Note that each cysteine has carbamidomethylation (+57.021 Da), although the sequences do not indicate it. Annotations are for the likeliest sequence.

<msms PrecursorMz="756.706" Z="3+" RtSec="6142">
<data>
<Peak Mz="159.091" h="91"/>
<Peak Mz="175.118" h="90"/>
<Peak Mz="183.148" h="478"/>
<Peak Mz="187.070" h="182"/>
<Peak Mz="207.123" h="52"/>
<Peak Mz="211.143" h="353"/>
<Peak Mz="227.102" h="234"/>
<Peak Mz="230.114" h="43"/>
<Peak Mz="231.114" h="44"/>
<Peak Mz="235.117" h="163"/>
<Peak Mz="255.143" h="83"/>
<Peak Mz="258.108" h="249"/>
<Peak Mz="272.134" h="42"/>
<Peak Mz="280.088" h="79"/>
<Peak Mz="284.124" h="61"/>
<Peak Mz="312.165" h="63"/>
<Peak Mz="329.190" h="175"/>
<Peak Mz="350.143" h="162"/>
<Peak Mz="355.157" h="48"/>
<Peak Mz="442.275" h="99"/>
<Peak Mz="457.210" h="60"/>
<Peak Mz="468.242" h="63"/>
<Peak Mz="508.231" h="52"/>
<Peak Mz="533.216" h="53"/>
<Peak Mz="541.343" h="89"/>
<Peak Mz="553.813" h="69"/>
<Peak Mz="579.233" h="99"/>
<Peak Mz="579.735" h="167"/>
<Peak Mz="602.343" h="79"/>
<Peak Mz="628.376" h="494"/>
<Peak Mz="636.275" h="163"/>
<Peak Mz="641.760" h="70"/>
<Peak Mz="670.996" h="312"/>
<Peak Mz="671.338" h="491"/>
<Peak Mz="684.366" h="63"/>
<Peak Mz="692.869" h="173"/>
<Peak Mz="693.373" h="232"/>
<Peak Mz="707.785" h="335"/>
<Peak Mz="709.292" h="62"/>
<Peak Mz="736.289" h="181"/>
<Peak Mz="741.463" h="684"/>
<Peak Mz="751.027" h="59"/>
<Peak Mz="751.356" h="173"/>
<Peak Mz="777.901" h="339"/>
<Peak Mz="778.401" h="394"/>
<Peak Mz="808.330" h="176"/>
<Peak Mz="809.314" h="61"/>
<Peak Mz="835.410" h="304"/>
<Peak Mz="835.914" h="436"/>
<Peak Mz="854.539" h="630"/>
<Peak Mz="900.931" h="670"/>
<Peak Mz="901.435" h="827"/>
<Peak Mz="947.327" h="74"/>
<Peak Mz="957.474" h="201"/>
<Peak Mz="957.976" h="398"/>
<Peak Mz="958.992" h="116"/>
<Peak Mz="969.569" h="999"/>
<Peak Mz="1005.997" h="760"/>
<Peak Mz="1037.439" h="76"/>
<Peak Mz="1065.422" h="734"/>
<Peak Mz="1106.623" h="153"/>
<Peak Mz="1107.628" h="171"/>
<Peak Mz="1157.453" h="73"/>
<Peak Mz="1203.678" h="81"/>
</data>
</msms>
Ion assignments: 969.569 is y9, 901.435 is y17²⁺ isotope, 1005.997 is y19²⁺, 1065.422 is b11, 741.463 is y7, 900.931 is y17²⁺, 854.539 is y8, 628.376 is y6, 183.148 is int(PL-CO), 835.914 is y16²⁺ isotope, 957.976 is y18²⁺ isotope, 211.143 is int(PL), 707.785 is b14²⁺, 835.410 is y16²⁺, 258.108 is b3, 227.102 is int(EP), 957.474 is y18²⁺, 187.070 is int(GE), 736.289 is b7, 1107.628 is y10 isotope, 235.117 is int(PH), 350.143 is int(PHD), 1106.623 is y10, 1203.678 is y11, 602.343 is y11²⁺, 1037.439 is a11, 641.760 is b13-NH3²⁺, 553.813 is y10²⁺, 468.242 is b5, 284.124 is int(GEP), 751.027 is p-NH3³⁺, 207.123 is int(PH-CO), 355.157 is b4, 230.114 is a3
Peptide candidates:
- AGEPLMDGSANPHDILDVLGPK, carrying a sodium ion in place of a proton (+21.982 Da) at an undetermined site | probable

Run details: Taxonomy: Nitrospira marina Nb-295. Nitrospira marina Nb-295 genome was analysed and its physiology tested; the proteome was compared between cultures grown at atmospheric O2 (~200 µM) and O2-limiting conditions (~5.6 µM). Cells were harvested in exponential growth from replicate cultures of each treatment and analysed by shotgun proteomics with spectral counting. Sample conditions: strain: Nb-295; material: cells. Proteins were cut into peptides with trypsin. Spectra were acquired on Q Exactive.